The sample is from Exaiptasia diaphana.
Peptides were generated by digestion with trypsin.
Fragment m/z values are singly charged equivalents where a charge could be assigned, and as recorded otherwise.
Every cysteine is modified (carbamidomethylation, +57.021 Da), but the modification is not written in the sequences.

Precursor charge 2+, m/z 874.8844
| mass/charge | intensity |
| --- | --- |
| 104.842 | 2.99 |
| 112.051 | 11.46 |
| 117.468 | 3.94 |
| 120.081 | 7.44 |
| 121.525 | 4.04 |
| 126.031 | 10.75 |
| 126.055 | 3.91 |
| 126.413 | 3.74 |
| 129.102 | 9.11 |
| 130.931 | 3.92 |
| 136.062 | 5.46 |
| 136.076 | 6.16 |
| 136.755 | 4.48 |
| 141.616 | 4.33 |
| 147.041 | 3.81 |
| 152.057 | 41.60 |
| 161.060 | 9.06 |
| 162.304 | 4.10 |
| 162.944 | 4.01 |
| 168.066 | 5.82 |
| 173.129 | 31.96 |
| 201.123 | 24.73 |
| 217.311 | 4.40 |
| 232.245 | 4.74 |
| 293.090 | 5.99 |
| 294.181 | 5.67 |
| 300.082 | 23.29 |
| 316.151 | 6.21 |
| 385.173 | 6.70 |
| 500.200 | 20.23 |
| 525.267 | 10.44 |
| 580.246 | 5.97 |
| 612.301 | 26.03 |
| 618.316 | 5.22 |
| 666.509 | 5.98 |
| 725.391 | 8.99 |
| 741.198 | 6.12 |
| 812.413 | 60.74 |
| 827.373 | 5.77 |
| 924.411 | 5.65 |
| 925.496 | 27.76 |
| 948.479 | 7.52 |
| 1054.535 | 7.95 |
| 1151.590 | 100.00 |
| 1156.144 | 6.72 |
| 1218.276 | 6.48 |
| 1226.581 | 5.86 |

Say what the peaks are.
1151.590 y11, 812.413 y8, 173.129 a2, 925.496 y9, 612.301 y6, 201.123 b2, 500.200 b5-H3PO4, 525.267 y5, 129.102 y1-H2O, 725.391 y7, 1054.535 y10, 120.081 immonium F, 385.173 b4-H3PO4, 316.151 b3, 294.181 y2

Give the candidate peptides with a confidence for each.
SLDS[Phospho]DPELSLSGSSFK
Reliability: 99%

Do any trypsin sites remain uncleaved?
No site was missed.

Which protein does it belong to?
GDP/GTP exchange factor Sec2 N-terminal domain-containing protein (A0A913X510), residues 63 to 78.